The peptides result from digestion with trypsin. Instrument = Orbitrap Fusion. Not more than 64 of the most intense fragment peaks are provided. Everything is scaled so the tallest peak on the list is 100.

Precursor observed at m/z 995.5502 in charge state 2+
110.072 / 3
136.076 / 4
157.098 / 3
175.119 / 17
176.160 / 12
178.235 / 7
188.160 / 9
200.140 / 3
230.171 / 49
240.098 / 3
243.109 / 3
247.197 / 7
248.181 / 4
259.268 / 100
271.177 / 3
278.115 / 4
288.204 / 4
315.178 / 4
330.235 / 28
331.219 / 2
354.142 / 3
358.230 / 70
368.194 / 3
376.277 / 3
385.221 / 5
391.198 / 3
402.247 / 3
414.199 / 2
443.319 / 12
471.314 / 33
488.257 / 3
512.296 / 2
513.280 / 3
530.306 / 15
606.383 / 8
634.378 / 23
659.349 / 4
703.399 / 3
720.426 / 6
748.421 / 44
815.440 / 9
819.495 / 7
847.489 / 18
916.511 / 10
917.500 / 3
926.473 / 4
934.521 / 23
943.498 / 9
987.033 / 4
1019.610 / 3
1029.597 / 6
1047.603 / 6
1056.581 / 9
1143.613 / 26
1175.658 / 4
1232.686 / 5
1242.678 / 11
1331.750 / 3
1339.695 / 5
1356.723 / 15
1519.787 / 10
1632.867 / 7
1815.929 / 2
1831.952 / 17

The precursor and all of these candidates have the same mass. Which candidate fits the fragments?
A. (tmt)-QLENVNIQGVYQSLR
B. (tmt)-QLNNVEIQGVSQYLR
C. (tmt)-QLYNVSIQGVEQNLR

Chosen: C ((tmt)-QLYNVSIQGVEQNLR). Number of matched b and y ions: 6 for A, 6 for B and 23 for C.

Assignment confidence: near certain
What each peak is:
m/z 136.076: Y immonium
m/z 157.098: GV internal
m/z 175.119: y1
m/z 230.171: whole tag
m/z 243.109: QN internal
m/z 271.177: y2-NH3
m/z 278.115: YN internal
m/z 288.204: y2
m/z 330.235: a1
m/z 358.230: b1
m/z 385.221: y3-NH3
m/z 391.198: LYN internal
m/z 402.247: y3
m/z 414.199: QGVE internal
m/z 443.319: a2
m/z 471.314: b2
m/z 512.296: y4-H2O
m/z 513.280: y4-NH3
m/z 530.306: y4
m/z 606.383: a3
m/z 634.378: b3
m/z 659.349: y5
m/z 720.426: a4
m/z 748.421: b4
m/z 815.440: y7
m/z 819.495: a5
m/z 847.489: b5
m/z 916.511: b6-H2O
m/z 917.500: b6-NH3
m/z 926.473: y8-NH3
m/z 934.521: b6
m/z 943.498: y8
m/z 987.033: prec-NH3^2+
m/z 1019.610: a7
m/z 1029.597: b7-H2O
m/z 1047.603: b7
m/z 1056.581: y9
m/z 1143.613: y10
m/z 1175.658: b8
m/z 1232.686: b9
m/z 1242.678: y11
m/z 1331.750: b10
m/z 1339.695: y12-NH3
m/z 1356.723: y12
m/z 1519.787: y13
m/z 1632.867: y14